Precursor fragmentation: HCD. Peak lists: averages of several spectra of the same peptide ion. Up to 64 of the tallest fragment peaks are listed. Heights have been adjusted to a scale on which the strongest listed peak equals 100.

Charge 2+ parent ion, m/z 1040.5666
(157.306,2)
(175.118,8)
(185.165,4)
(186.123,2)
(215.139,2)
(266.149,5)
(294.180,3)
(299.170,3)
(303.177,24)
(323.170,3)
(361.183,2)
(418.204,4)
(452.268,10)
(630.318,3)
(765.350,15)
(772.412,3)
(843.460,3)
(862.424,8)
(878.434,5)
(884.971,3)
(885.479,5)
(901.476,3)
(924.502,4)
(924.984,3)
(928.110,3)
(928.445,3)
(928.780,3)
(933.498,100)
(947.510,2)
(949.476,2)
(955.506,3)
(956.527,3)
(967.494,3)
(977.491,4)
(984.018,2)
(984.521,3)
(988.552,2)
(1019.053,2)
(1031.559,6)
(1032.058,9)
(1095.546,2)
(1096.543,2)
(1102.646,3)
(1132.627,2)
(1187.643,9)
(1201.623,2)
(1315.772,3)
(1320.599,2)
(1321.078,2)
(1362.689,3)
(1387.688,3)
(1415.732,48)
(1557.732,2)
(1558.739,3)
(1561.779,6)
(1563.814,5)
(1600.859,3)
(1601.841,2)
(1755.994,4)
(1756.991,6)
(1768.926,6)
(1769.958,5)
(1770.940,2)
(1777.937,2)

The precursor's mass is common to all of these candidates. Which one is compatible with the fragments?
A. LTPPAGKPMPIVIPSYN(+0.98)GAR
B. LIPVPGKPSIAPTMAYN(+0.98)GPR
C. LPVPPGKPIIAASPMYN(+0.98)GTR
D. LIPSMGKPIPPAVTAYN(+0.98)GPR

LTPPAGKPMPIVIPSYN(+0.98)GAR, choice A. Matching the b and y ions to the spectrum gives 17 for A, 2 for B, 3 for C and 4 for D.

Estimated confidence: 99%
Annotation: 175.118 [y1]; 186.123 [int. GK]; 215.139 [b2]; 266.149 [int. PPA]; 294.180 [b3-H2O]; 303.177 [y3]; 323.170 [int. PPAG]; 418.204 [y4]; 765.350 [y7]; 772.412 [y14++]; 878.434 [y8]; 884.971 [y17++]; 885.479 [y17++ M+1]; 924.502 [y18-H2O++]; 924.984 [y18-NH3++]; 933.498 [y18++]; 977.491 [y9]; 984.018 [y19++]; 984.521 [y19++ M+1]; 1031.559 [parent-H2O++]; 1032.058 [parent-NH3++]; 1187.643 [y11]; 1315.772 [b13]; 1415.732 [y13]; 1600.859 [y15]; 1601.841 [y15 M+1]; 1768.926 [y17]; 1769.958 [y17 M+1]; 1770.940 [y17 M+2]; 1777.937 [b17]